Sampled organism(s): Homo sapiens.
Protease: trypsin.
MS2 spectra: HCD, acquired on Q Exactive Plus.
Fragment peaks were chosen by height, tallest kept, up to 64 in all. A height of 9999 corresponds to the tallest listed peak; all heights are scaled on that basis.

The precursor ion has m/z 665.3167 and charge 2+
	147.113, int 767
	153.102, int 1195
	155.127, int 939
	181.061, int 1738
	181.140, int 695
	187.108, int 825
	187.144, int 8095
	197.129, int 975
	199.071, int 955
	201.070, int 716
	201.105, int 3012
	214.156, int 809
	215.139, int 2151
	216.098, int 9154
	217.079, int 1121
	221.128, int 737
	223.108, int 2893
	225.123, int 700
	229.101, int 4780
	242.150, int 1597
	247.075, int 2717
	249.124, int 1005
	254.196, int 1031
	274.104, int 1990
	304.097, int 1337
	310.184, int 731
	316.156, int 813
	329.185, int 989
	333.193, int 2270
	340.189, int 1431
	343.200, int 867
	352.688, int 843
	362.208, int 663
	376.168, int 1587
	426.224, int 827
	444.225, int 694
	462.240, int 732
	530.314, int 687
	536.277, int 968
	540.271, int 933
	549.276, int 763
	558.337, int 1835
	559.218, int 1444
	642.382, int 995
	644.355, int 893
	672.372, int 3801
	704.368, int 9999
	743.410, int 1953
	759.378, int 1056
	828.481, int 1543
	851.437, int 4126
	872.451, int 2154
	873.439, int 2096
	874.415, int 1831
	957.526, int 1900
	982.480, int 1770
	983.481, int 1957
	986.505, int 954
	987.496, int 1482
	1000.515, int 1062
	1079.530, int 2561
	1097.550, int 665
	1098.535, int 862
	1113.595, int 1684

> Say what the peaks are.
y1 (181.140) | y2 (310.184) | y4 (536.277) | y6 (704.368) | y6++ (352.688) | y7 (851.437) | y7++ (426.224) | y8 (982.480) | y9 (1079.530) | y9++ (540.271) | a2 (223.108) | internal PMF (376.168) | y8 M+1 (983.481)

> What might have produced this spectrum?
SYPMFPAPEER[Label:13C(6)]
ID confidence: 0.99